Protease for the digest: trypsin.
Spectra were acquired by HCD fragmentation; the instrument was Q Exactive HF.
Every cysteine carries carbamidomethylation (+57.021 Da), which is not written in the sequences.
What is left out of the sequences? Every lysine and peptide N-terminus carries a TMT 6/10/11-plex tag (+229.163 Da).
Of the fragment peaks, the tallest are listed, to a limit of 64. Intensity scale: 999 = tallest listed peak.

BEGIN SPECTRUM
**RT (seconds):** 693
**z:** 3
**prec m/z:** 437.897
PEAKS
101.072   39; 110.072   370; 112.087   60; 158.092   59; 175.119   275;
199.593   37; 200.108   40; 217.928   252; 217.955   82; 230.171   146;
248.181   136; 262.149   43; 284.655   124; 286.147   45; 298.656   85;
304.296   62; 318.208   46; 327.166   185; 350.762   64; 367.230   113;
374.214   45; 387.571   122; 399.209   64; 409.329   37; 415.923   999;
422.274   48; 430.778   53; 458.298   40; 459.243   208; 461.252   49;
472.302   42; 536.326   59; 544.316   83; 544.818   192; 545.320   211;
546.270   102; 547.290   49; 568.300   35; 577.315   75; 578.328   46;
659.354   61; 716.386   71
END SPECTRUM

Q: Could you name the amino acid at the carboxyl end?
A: R, arginine.

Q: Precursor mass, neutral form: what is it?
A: 1310.669 Da, i.e. (m/z − 1.00728) × 3.

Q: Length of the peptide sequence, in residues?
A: The peptide has 9 residues.

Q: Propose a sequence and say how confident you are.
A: NDHGIFHSR (99%)

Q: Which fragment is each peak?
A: 110.072 Imm-H | 112.087 Imm-R-17 | 158.092 y1-17 | 175.119 y1 | 200.108 y3^2+ | 230.171 cleaved tag | 262.149 y2 | 298.656 b3^2+ | 327.166 b4^2+ | 399.209 y3 | 459.243 b2 | 546.270 y4 | 568.300 a3 | 659.354 y5 | 716.386 y6